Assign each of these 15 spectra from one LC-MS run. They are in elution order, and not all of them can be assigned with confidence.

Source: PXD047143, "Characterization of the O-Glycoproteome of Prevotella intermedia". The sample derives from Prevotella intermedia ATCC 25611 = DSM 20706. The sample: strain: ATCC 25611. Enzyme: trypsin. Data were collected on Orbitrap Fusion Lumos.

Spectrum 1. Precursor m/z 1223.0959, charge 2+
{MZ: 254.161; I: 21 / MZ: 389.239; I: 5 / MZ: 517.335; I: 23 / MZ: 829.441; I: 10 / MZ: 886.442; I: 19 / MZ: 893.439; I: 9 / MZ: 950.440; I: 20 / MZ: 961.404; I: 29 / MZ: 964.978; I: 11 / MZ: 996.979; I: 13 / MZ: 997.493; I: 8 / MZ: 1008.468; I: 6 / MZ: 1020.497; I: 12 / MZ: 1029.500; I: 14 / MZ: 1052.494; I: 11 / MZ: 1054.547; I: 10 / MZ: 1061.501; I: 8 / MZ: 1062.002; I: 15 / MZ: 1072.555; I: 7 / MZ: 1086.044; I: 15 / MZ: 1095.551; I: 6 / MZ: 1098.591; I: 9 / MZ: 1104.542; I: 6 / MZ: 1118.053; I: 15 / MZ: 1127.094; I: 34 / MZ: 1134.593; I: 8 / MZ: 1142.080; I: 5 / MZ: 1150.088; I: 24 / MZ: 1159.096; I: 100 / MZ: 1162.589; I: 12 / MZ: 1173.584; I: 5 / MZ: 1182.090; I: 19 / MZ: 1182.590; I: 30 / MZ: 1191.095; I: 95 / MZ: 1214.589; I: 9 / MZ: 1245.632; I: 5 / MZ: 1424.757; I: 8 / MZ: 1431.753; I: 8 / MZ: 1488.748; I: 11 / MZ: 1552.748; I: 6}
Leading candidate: RPGLM[Oxidation]YTDLVM[Dioxidation]KDMNDKEIK - very low; or RPGLM[Oxidation]YTDLVMKDM[Dioxidation]NDKEIK - very low
These differ only in where the modification sits.
Peak annotations (best match):
389.239,y3
517.335,y4
254.161,b2
950.440,b8
1162.589,b10
886.442,b8-CH4SO
1098.591,b10-CH4SO
1134.593,a10
1191.095,parent-CH4SO++
1214.589,parent-NH3++

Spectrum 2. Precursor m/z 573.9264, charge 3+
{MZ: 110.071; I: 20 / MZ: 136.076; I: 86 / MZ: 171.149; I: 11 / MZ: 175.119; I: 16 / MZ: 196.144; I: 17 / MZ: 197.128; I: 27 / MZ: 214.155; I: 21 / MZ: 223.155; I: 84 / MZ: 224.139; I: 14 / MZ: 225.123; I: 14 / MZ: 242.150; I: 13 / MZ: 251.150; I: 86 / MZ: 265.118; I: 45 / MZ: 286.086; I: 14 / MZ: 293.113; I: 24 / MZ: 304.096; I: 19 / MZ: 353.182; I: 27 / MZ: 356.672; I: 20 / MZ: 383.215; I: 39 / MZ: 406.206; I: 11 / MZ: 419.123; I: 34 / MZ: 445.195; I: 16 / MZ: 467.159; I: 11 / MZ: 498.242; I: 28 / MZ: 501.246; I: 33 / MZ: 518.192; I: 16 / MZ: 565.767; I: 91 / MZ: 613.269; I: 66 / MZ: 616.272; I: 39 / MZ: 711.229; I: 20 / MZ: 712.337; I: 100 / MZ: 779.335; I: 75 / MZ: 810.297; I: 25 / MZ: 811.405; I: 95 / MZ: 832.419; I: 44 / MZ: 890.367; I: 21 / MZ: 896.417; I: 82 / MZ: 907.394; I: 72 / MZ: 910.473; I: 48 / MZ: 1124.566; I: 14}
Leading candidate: [Carbamyl]-YEMEDVVVVDDHAR - low
Peak annotations:
175.119,y1
383.215,y3
498.242,y4
613.269,y5
712.337,y6
356.672,y6++
811.405,y7
406.206,y7++
910.473,y8
1124.566,y10
467.159,b3
711.229,b5
810.297,b6
110.071,Imm-H
136.076,Imm-Y

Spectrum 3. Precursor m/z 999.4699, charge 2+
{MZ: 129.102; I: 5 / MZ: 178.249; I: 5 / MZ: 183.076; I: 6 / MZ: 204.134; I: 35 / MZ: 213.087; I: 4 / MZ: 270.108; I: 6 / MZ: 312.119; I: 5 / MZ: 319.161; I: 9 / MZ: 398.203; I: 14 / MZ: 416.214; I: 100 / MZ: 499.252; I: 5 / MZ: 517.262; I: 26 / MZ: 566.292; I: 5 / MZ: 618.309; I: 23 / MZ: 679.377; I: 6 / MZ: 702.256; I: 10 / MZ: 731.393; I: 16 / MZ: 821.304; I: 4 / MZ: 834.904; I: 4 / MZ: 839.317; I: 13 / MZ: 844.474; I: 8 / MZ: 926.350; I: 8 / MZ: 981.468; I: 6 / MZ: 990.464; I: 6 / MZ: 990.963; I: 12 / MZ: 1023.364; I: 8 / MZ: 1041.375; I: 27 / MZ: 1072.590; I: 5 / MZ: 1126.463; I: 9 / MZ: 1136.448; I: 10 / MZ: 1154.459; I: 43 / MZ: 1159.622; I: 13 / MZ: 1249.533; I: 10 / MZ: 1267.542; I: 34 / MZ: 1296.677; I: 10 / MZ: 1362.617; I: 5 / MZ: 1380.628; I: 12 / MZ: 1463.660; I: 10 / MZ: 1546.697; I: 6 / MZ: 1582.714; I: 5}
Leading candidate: [Acetyl]-ASEENEHSDIIITTPDGK - moderate
Peak annotations:
204.134,y2
319.161,y3
416.214,y4
517.262,y5
618.309,y6
731.393,y7
844.474,y8
1072.590,y10
1159.622,y11
1296.677,y12
834.904,y15++
702.256,b6
839.317,b7
926.350,b8
1041.375,b9
1154.459,b10
1267.542,b11
1380.628,b12
1582.714,b14
129.102,y1-H2O
398.203,y4-H2O
499.252,y5-H2O
183.076,b2-H2O
312.119,b3-H2O
821.304,b7-H2O
1023.364,b9-H2O
1136.448,b10-H2O
1249.533,b11-H2O
1362.617,b12-H2O
1463.660,b13-H2O
1126.463,a10
990.464,parent-H2O++
990.963,parent-NH3++
213.087,PD internal
270.108,PDG internal

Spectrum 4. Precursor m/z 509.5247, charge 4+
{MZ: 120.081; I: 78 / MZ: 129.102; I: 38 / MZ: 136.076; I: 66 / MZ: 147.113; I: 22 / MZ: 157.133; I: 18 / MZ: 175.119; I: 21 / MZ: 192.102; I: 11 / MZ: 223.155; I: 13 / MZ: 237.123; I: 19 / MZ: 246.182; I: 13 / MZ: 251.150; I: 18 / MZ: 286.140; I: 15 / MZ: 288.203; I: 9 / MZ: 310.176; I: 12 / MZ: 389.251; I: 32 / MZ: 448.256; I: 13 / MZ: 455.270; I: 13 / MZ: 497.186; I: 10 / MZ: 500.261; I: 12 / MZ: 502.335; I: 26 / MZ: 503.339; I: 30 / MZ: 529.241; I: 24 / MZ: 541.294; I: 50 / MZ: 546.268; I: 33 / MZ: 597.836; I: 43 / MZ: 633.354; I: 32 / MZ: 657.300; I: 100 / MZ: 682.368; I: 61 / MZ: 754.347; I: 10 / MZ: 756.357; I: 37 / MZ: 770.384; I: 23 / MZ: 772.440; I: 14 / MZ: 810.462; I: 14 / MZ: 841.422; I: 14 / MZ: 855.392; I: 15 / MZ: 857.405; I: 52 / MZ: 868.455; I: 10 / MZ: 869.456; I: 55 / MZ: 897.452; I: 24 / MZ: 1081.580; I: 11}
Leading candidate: HIYDQLALGDVKPHW[Oxidation]VK - high
PTMs: oxidation on W15
Formula: C95H143N25O25
Explained intensity: 52%
Peak annotations:
147.113,y1
246.182,y2
448.256,y3
682.368,y5
810.462,y6
455.270,y7++
1081.580,y9
541.294,y9++
597.836,y10++
633.354,y11++
251.150,b2
529.241,b4
657.300,b5
770.384,b6
841.422,b7
129.102,y1-H2O
223.155,a2
286.140,LGD internal
136.076,Imm-Y

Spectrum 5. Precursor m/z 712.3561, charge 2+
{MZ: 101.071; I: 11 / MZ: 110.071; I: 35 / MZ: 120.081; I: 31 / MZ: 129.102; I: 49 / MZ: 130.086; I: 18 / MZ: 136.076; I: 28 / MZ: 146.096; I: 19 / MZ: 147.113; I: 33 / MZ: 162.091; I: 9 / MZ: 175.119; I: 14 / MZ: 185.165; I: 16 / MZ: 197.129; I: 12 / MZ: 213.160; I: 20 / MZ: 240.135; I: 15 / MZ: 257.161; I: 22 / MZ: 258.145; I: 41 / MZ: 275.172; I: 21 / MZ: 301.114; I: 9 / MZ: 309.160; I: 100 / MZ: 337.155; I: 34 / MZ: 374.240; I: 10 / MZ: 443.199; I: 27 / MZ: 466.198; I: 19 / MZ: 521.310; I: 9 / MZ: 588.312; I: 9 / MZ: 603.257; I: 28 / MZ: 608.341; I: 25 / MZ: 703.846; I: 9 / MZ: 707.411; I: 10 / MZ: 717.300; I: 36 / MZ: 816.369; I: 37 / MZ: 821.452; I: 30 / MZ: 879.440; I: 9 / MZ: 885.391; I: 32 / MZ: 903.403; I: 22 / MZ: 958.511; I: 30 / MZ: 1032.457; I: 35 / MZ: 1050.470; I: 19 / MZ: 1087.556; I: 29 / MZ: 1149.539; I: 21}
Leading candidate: [Delta:H(2)C(2)]-YFEHNVSFVQK - high
PTMs: an acetaldehyde adduct on the N-terminus
Explained intensity: 88%
Peak annotations:
147.113,y1
275.172,y2
374.240,y3
521.310,y4
608.341,y5
707.411,y6
821.452,y7
958.511,y8
1087.556,y9
337.155,b2
466.198,b3
603.257,b4
717.300,b5
816.369,b6
903.403,b7
1050.470,b8
1149.539,b9
129.102,y1-H2O
130.086,y1-NH3
257.161,y2-H2O
258.145,y2-NH3
885.391,b7-H2O
443.199,b7-H2O++
1032.457,b8-H2O
162.091,a1
309.160,a2
703.846,parent-NH3++
101.071,Imm-Q
110.071,Imm-H
120.081,Imm-F
136.076,Imm-Y

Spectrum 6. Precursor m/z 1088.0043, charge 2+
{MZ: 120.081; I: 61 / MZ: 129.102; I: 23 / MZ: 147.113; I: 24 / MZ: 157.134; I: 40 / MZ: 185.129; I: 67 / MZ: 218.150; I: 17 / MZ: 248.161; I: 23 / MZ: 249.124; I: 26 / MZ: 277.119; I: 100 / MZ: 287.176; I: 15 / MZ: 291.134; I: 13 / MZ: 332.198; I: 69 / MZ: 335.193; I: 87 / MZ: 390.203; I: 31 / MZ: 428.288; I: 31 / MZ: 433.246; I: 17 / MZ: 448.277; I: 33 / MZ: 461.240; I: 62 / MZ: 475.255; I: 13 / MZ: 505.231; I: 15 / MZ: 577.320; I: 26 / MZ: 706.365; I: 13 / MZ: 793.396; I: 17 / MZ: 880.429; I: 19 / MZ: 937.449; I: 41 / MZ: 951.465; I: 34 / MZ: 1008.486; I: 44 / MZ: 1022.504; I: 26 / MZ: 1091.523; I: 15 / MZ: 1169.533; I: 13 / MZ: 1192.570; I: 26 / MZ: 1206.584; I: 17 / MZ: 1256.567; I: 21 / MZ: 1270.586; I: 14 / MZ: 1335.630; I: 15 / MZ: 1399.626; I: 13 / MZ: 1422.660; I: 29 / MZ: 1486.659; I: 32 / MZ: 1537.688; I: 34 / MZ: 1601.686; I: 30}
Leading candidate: AIFEIDSE[Methyl]TM[Oxidation]AGSSEEISTK - moderate
Peak annotations:
147.113,y1
248.161,y2
335.193,y3
448.277,y4
577.320,y5
706.365,y6
793.396,y7
880.429,y8
937.449,y9
1008.486,y10
1256.567,y12
1399.626,y13
1486.659,y14
1601.686,y15
185.129,b2
332.198,b3
461.240,b4
129.102,y1-H2O
1091.523,y11-CH4SO
1192.570,y12-CH4SO
1335.630,y13-CH4SO
1422.660,y14-CH4SO
1537.688,y15-CH4SO
157.134,a2
433.246,a4
249.124,FE-CO internal
277.119,FE internal
390.203,IFE internal
505.231,FEID internal
120.081,Imm-F

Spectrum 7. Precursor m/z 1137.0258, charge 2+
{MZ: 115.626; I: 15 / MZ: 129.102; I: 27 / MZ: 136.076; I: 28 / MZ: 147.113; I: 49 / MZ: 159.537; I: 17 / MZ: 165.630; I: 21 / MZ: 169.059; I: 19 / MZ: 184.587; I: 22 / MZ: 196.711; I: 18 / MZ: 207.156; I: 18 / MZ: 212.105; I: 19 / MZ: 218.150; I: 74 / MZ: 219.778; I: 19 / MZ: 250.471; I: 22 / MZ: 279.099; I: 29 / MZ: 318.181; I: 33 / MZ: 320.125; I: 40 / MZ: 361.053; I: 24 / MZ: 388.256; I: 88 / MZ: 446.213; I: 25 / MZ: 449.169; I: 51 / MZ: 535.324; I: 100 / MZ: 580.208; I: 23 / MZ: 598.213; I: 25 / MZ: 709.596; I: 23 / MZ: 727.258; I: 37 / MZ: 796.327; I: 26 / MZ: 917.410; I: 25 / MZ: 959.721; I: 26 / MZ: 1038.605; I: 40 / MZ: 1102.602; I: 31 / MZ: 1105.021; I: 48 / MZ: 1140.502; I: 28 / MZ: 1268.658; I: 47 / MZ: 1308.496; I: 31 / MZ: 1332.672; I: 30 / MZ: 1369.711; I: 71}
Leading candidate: YDTW[Dioxidation]ELTDDHGM[Oxidation]LIFGIAK - high
PTMs: dioxidation on W4 and oxidation on M12
Formula: C102H149N23O34S
Explained intensity: 71%
Peak annotations:
147.113,y1
218.150,y2
388.256,y4
535.324,y5
1102.602,y10
1332.672,y12
279.099,b2
598.213,b4
727.258,b5
1308.496,b10
129.102,y1-H2O
1038.605,y10-CH4SO
1268.658,y12-CH4SO
1369.711,y13-CH4SO
580.208,b4-H2O
1105.021,parent-CH4SO++
318.181,IFG internal
320.125,TW[Dioxidation] internal
449.169,TW[Dioxidation]E internal
136.076,Imm-Y

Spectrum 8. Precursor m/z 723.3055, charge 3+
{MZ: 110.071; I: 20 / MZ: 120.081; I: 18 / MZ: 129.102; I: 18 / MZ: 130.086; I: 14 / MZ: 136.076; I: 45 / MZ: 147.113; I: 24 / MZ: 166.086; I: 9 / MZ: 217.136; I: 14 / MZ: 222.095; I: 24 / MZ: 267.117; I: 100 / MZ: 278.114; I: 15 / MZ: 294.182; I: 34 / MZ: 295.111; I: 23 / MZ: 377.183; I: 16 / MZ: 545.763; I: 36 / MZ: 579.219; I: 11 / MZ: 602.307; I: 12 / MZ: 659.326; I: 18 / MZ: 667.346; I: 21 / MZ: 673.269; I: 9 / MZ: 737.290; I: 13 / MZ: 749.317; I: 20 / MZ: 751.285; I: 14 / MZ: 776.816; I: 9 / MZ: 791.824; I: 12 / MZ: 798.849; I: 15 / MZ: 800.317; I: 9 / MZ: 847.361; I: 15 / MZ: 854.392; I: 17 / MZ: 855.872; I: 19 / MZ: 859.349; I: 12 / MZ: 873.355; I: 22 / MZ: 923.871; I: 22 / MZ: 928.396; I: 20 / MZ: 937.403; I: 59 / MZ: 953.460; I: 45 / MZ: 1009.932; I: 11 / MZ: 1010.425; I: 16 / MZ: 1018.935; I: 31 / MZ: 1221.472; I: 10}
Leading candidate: MYYNVYIGDNTEPFEFK with a calcium ion in place of two protons (+37.947 Da) (unlocalised) - high
Peak annotations:
147.113,y1
294.182,y2
667.346,y5
1221.472,y10
749.317,y12++
798.849,y13++
855.872,y14++
937.403,y15++
1018.935,y16++
295.111,b2
129.102,y1-H2O
130.086,y1-NH3
847.361,y14-NH3++
928.396,y15-H2O++
1009.932,y16-H2O++
1010.425,y16-NH3++
267.117,a2
278.114,YN internal
377.183,YNV internal
120.081,Imm-F
136.076,Imm-Y

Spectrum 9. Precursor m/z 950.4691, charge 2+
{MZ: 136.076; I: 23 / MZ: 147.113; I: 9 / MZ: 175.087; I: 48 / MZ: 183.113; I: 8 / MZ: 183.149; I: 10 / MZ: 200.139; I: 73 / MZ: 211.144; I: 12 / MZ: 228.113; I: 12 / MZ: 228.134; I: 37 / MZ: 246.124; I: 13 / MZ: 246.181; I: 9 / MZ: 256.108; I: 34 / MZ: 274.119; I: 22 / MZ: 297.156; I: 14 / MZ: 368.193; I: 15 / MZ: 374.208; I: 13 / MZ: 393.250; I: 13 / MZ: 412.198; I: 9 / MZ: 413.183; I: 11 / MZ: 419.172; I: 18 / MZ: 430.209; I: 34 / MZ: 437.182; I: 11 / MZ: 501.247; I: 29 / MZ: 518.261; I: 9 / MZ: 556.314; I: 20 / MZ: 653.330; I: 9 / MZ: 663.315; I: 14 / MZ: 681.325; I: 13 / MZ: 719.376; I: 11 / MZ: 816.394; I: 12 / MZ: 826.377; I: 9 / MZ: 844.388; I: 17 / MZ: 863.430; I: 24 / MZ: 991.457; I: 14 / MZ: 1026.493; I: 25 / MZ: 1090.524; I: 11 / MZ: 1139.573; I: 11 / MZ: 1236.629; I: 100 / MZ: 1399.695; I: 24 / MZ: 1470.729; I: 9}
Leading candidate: NLW[Oxidation]AYPLYGSYYFVK - high
PTMs: oxidation on W3
Formula: C96H126N18O23
Explained intensity: 71%
Peak annotations:
147.113,y1
246.181,y2
393.250,y3
556.314,y4
719.376,y5
863.430,y7
1026.493,y8
1139.573,y9
1236.629,y10
1399.695,y11
1470.729,y12
228.134,b2
430.209,b3
501.247,b4
412.198,b3-H2O
413.183,b3-NH3
200.139,a2
183.149,PL-CO internal
211.144,PL internal
246.124,W[Oxidation]A-CO internal
274.119,W[Oxidation]A internal
374.208,YPL internal
437.182,W[Oxidation]AY internal
518.261,PLYGS internal
681.325,PLYGSY internal
136.076,Imm-Y

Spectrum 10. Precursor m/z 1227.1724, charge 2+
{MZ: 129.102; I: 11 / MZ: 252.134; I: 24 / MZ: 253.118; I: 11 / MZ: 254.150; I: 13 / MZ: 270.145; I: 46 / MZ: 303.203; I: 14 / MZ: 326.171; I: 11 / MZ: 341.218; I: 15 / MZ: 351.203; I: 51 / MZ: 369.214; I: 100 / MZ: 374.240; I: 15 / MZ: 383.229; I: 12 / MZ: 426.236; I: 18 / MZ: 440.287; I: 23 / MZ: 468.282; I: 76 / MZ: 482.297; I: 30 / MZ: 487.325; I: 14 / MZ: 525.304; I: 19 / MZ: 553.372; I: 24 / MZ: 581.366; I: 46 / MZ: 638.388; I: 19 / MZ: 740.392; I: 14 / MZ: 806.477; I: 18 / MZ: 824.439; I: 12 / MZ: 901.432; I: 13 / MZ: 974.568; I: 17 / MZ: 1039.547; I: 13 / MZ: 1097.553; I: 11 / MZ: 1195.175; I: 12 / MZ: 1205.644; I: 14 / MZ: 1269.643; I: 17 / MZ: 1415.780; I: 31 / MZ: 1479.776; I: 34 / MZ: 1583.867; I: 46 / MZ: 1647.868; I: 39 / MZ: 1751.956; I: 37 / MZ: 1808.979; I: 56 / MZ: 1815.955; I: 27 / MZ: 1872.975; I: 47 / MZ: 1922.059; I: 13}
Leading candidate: [Delta:H(2)C(2)]-DKVVIGPAPAPITEYELM[Oxidation]IAGVK - high
PTMs: an acetaldehyde adduct on the N-terminus and oxidation on M18
Explained intensity: 89%
Peak annotations:
303.203,y3
374.240,y4
487.325,y5
1039.547,y9
1269.643,y11
1479.776,y13
740.392,y13++
1647.868,y15
824.439,y15++
1815.955,y17
1872.975,y18
270.145,b2
369.214,b3
468.282,b4
581.366,b5
638.388,b6
806.477,b8
974.568,b10
129.102,y1-H2O
1205.644,y11-CH4SO
1415.780,y13-CH4SO
1583.867,y15-CH4SO
1751.956,y17-CH4SO
1808.979,y18-CH4SO
1922.059,y19-CH4SO
252.134,b2-H2O
253.118,b2-NH3
351.203,b3-H2O
341.218,a3
440.287,a4
553.372,a5
1195.175,parent-CH4SO++
383.229,APIT internal

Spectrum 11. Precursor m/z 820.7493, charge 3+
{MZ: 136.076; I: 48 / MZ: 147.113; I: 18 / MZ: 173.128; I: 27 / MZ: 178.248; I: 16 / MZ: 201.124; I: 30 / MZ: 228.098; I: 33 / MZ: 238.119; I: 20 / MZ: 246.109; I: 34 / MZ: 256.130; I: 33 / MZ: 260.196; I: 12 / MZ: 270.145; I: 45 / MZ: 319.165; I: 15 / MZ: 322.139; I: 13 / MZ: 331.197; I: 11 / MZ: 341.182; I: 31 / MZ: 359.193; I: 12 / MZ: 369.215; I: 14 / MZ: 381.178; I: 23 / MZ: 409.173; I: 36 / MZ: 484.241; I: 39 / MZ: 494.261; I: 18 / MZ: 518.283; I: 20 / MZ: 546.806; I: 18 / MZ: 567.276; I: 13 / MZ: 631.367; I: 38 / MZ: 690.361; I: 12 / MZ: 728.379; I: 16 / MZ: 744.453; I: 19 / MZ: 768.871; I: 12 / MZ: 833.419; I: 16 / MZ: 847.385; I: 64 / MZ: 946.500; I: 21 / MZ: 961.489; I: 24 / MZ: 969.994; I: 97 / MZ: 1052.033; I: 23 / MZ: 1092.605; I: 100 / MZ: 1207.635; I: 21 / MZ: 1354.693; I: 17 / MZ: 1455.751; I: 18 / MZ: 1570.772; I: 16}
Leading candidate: not identified

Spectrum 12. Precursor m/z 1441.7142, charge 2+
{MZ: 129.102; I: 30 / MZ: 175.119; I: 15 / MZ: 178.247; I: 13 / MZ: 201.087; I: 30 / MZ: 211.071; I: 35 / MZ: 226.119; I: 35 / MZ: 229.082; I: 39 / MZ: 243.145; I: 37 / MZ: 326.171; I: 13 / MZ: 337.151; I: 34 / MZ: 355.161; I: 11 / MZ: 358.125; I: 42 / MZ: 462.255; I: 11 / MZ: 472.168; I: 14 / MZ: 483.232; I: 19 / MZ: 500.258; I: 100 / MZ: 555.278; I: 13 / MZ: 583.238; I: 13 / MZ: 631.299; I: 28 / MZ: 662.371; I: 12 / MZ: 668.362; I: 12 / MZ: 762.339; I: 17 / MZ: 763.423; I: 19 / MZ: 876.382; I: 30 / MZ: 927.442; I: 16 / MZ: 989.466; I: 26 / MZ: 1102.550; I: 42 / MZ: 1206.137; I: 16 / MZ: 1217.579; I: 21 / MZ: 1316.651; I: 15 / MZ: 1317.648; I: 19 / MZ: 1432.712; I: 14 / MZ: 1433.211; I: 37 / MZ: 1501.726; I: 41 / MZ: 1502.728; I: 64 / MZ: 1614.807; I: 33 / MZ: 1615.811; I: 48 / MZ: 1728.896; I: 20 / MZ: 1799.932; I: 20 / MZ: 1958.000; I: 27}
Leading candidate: DAENK[Carbamyl]PVEGTAILGQVDILNMMPNNR - very low; or [Carbamyl]-DAENKPVEGTAILGQVDILNMMPNNR - very low
These differ only in where the modification sits.
Peak annotations (best match):
175.119,y1
500.258,y4
631.299,y5
762.339,y6
876.382,y7
989.466,y8
1102.550,y9
1217.579,y10
1316.651,y11
1501.726,y13
1614.807,y14
483.232,y4-NH3
1432.712,parent-H2O++
1433.211,parent-NH3++
201.087,AE internal
326.171,PVE internal
555.278,PVEGTA internal
1317.648,y11 M+1
1502.728,y13 M+1
1615.811,y14 M+1

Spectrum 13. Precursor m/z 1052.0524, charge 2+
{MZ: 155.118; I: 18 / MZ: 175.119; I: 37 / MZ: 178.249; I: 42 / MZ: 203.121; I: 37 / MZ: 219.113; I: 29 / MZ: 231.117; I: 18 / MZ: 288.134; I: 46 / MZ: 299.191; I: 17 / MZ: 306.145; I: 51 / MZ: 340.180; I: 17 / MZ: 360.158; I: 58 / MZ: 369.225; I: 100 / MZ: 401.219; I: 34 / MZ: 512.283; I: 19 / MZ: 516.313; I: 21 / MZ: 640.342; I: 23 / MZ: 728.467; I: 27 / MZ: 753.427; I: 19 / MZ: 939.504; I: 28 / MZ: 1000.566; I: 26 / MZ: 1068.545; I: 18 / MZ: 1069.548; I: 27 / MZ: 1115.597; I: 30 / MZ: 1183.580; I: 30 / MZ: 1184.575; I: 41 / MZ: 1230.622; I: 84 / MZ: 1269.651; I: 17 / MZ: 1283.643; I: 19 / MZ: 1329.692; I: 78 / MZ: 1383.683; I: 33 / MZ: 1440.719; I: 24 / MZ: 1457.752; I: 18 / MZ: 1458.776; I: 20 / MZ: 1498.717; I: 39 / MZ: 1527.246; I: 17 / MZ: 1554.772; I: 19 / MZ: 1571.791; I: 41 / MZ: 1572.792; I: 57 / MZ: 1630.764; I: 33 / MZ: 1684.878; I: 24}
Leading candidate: AFSILNQVDDE[Methyl]ELVEVIR - low; or AFSILNQVDDEE[Methyl]LVEVIR - low
These differ only in where the modification sits.
Peak annotations (best match):
175.119,y1
516.313,y4
728.467,y6
1000.566,y8
1115.597,y9
1230.622,y10
1329.692,y11
1457.752,y12
1571.791,y13
1684.878,y14
219.113,b2
306.145,b3
1440.719,y12-NH3
1554.772,y13-NH3
288.134,b3-H2O
401.219,b4-H2O
1572.792,y13 M+1

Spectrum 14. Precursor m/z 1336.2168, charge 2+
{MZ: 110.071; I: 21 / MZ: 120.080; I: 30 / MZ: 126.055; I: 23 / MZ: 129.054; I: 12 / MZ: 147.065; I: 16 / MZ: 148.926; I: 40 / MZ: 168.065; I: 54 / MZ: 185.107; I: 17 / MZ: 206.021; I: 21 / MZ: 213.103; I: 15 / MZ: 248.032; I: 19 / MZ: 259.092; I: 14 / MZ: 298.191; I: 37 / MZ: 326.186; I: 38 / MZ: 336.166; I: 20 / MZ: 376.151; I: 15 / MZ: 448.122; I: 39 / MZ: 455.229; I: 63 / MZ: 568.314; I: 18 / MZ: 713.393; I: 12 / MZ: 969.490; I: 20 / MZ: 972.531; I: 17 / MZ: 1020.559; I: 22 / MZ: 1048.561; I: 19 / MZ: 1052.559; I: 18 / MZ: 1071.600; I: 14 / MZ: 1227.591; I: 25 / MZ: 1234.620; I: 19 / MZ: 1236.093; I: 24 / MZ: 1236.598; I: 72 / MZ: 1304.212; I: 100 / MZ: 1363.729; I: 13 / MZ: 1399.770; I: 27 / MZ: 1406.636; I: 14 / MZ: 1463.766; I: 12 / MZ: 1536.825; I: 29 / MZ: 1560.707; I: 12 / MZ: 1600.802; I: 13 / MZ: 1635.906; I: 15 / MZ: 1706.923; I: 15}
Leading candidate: [Delta:H(2)C(2)]-IWEIPVHAVHGLLGQFAPSLGM[Oxidation]TR - very low
Peak annotations:
1463.766,y14
1052.559,y20++
326.186,b2
455.229,b3
568.314,b4
972.531,b8
1071.600,b9
713.393,y7-CH4SO
1399.770,y14-CH4SO
1536.825,y15-CH4SO
1635.906,y16-CH4SO
1706.923,y17-CH4SO
1020.559,y20-CH4SO++
298.191,a2
1304.212,parent-CH4SO++
110.071,Imm-H
120.080,Imm-F

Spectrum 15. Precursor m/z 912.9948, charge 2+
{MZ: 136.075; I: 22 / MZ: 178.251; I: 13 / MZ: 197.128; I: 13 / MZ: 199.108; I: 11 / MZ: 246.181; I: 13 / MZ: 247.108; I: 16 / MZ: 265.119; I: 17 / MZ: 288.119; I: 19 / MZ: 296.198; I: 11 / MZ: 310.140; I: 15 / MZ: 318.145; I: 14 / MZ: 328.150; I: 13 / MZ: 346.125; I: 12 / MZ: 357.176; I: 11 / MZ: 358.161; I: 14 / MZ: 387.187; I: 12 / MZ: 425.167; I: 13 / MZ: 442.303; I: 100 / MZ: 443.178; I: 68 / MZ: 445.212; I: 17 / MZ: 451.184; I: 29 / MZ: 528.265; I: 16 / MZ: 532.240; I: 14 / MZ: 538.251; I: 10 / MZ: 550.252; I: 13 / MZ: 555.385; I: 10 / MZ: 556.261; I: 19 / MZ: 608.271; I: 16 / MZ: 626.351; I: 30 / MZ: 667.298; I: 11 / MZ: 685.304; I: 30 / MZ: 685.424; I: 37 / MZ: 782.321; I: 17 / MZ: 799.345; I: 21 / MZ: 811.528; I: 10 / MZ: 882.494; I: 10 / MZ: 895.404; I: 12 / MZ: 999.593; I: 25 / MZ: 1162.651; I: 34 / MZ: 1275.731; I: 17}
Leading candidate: YTADVIYGMLE[Methyl]LPVVK - low; or YTADVIYGMLE[Methyl]IPVVK - low
These differ only by I and L, which have the same mass.
Peak annotations (best match):
246.181,y2
442.303,y4
555.385,y5
811.528,y7
999.593,y9
1162.651,y10
1275.731,y11
265.119,b2
451.184,b4
550.252,b5
247.108,b2-H2O
318.145,b3-H2O
532.240,b5-H2O
197.128,PV internal
288.119,TAD internal
296.198,PVV internal
387.187,TADV internal
445.212,GMLE[Methyl] internal
136.075,Imm-Y